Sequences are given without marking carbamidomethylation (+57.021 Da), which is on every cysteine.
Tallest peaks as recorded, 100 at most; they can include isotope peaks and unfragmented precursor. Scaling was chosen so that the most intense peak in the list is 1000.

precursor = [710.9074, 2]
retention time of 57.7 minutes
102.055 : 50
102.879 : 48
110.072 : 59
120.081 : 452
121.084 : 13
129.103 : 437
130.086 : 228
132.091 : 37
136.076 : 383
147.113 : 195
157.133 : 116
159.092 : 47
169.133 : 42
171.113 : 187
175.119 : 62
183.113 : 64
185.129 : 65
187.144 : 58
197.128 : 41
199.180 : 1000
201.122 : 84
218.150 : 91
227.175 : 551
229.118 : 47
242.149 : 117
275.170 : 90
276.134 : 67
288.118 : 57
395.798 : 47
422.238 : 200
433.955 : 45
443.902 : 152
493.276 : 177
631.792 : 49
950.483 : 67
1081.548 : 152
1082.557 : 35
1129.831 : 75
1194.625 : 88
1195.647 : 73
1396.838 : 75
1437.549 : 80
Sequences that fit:
1. IIISTSEAIAFGAK (prob. 0.99)
Chemical formula: C65H109N15O20
Mass error: +2.1 ppm
Share of listed intensity explained: 69%
Protein match: Ig-like domain-containing protein (TPHV1_120073, A0A0B7GQT3)
Residues: 249-262
Order taken from the database: S4-I9
Explained peaks: y1 147.113, y2 218.150, y3 275.170, y4 422.238, y5 493.276, y11 1081.548, y12 1194.625, b2 227.175, y1-H2O 129.103, y1-NH3 130.086, y2-NH3 201.122, a2 199.180, internal AI-CO 157.133, internal AI 185.129, internal AFG 276.134, internal SEA 288.118, immonium E 102.055, immonium F 120.081, immonium F isotope 121.084, y11 isotope 1082.557

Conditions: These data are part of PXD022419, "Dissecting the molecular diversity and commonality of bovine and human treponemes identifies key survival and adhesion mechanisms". Recorded for this sample: material: cell pellet. The proteins were cleaved with trypsin. Instrument: Q Exactive.